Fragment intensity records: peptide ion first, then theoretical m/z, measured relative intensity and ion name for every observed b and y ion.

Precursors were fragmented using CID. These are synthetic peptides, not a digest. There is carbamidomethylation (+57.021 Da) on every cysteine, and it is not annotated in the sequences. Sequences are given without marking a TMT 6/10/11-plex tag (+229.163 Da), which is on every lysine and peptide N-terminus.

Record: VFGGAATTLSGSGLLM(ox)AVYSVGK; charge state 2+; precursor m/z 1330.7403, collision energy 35
433.297	42	y2
476.307	17	b2
532.366	25	y3
533.328	17	b3
590.350	25	b4
619.398	42	y4
661.387	42	b5
732.424	58	b6
782.461	100	y5
833.472	50	b7
881.529	42	y6
914.508	8	y16++
934.520	50	b8
952.567	50	y7
1036.069	67	y19++
1047.604	67	b9
1093.090	8	y21++
1099.602	33	y8
1134.636	75	b10
1191.657	25	b11
1212.686	25	y9
1278.689	50	b12
1335.711	8	b13
1382.792	25	y11
1448.795	50	b14
1469.823	17	y12
1526.845	33	y13
1561.879	58	b15
1613.877	42	y14
1708.914	25	b16
1726.961	25	y15
1779.951	17	b17
1828.009	17	y16
1879.020	25	b18
1929.056	17	y17

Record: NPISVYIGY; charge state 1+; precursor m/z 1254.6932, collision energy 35
441.266	9	b2
515.250	6	y4
554.350	34	b3
614.318	6	y5
641.382	47	b4
740.450	75	b5
814.435	16	y7
903.514	100	b6
911.487	9	y8
1016.598	78	b7
1073.619	47	b8

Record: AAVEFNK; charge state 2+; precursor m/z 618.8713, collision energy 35
301.207	60	b1
372.244	84	b2
376.276	55	y1
433.253	1	y5++
471.313	77	b3
490.319	49	y2
600.355	100	b4
637.387	98	y3
747.424	29	b5
766.430	99	y4
861.467	31	b6
865.498	63	y5
936.535	69	y6

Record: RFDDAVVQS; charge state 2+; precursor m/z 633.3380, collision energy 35
234.108	3	y2
333.177	3	y3
382.200	18	b4++
386.271	2	b1
417.719	8	b5++
432.245	1	y4
467.253	18	b6++
503.282	9	y5
516.787	45	b7++
533.340	2	b2
580.817	100	b8++
618.309	7	y6
648.367	13	b3
763.394	18	b4
834.431	5	b5
933.499	21	b6
1032.568	26	b7

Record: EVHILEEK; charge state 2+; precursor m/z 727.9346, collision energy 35
359.213	46	b1
376.276	30	y1
430.768	14	y5++
458.281	52	b2
475.779	1	b6++
499.298	2	y6++
505.318	41	y2
548.832	3	y7++
595.340	69	b3
634.361	45	y3
708.424	68	b4
747.445	100	y4
821.508	36	b5
860.529	53	y5
950.551	34	b6
997.588	83	y6
1079.593	30	b7
1096.656	46	y7

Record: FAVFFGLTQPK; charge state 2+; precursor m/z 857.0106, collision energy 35
376.276	16	y1
377.239	21	b1
448.276	37	b2
473.328	100	y2
547.344	48	b3
583.842	7	y8++
601.387	7	y3
694.413	45	b4
702.435	24	y4
815.519	10	y5
841.481	29	b5
872.540	32	y6
898.502	23	b6
1011.586	29	b7
1019.609	37	y7
1112.634	21	b8
1166.677	47	y8
1240.693	31	b9
1265.745	14	y9
1336.783	12	y10
1337.745	8	b10

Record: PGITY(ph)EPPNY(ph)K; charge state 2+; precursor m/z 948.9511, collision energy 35
376.276	12	y1
384.244	6	b2
497.328	11	b3
598.376	5	b4
619.305	18	y2
650.267	2	y7++
733.348	4	y3
785.843	1	y10++
830.401	8	y4
841.406	13	b5
927.454	100	y5
970.448	71	b6
1056.496	1	y6
1067.501	3	b7
1164.554	14	b8
1278.597	8	b9
1299.526	2	y7
1400.574	6	y8
1521.627	5	b10
1570.679	3	y10

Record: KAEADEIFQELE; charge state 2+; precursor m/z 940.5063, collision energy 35
518.246	2	y4
551.811	11	b6++
587.428	2	b1
608.353	14	b7++
665.314	1	y5
681.887	14	b8++
745.916	23	b9++
787.508	4	b3
810.438	100	b10++
858.545	4	b4
866.980	47	b11++
973.572	10	b5
1102.615	5	b6
1215.698	12	b7
1362.767	9	b8
1490.826	2	b9

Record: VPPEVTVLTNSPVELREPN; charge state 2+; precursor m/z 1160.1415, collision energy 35
329.239	3	b1
515.257	2	y4
628.341	7	y5
652.387	2	b4
751.455	2	b5
757.384	2	y6
852.503	2	b6
951.571	5	b7
953.505	8	y8
981.067	2	b16++
996.026	100	y18++
1040.537	6	y9
1045.588	4	b17++
1064.655	4	b8
1094.115	1	b18++
1255.628	10	y11
1279.746	2	b10
1366.778	3	b11
1368.712	11	y12
1467.780	4	y13
1568.828	5	y14
1667.896	4	y15
1691.942	3	b14
1796.939	1	y16
1893.992	2	y17
1991.044	27	y18

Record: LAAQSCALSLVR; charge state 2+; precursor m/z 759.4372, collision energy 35
274.187	3	y2
329.716	1	y6++
343.254	42	b1
387.271	5	y3
414.291	44	b2
474.303	12	y4
485.328	29	b3
517.277	2	y9++
587.388	14	y5
588.314	5	y11++
613.387	36	b4
658.425	12	y6
700.419	14	b5
818.455	13	y7
860.450	14	b6
905.487	42	y8
931.487	27	b7
1033.546	36	y9
1044.571	30	b8
1104.583	53	y10
1131.603	12	b9
1175.620	100	y11
1244.687	11	b10
1343.755	24	b11

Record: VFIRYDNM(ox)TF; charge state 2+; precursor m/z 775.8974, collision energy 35
476.307	11	b2
512.295	100	b6++
643.239	22	y5
693.358	33	b9++
1023.582	22	b6
1222.556	11	y9

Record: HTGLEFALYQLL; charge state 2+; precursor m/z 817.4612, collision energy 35
373.245	1	y3
457.750	7	b6++
493.269	26	b7++
536.308	3	y4
549.811	33	b8++
631.343	22	b9++
638.382	2	b4
649.392	1	y5
695.372	100	b10++
720.429	1	y6
751.914	70	b11++
767.425	6	b5
914.493	4	b6
985.530	9	b7
1098.615	15	b8
1261.678	8	b9

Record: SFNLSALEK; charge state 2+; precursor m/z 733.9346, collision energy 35
317.202	19	b1
376.276	67	y1
464.271	18	b2
505.318	43	y2
578.314	53	b3
618.402	45	y3
689.440	48	y4
691.398	62	b4
776.472	100	y5
778.430	43	b5
849.467	38	b6
889.556	33	y6
962.551	36	b7
1003.599	37	y7
1091.593	68	b8
1150.667	35	y8

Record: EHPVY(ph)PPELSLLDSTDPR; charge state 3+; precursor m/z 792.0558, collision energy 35
248.639	2	b2++
272.172	35	y2
346.700	1	b4++
359.213	1	b1
387.199	1	y3
458.740	1	y8++
468.215	16	b5++
488.246	2	y4
496.272	13	b2
502.256	2	y9++
516.741	5	b6++
558.798	2	y10++
565.268	2	b7++
575.278	10	y5
593.324	2	b3
623.320	3	y11++
629.789	30	b8++
671.846	5	y12++
686.331	26	b9++
690.305	17	y6
692.393	19	b4
720.372	43	y13++
729.847	5	b10++
803.389	13	y7
841.887	4	y14++
842.931	10	b12++
891.422	3	y15++
900.445	26	b13++
916.473	11	y8
935.423	43	b5
939.948	5	y16++
943.961	4	b14++
994.484	3	b15++
1003.505	13	y9
1008.477	2	y17++
1032.475	2	b6
1051.998	100	b16++
1100.524	3	b17++
1116.589	10	y10
1245.632	3	y11
1258.571	3	b8
1342.685	2	y12
1371.655	2	b9
1439.738	3	y13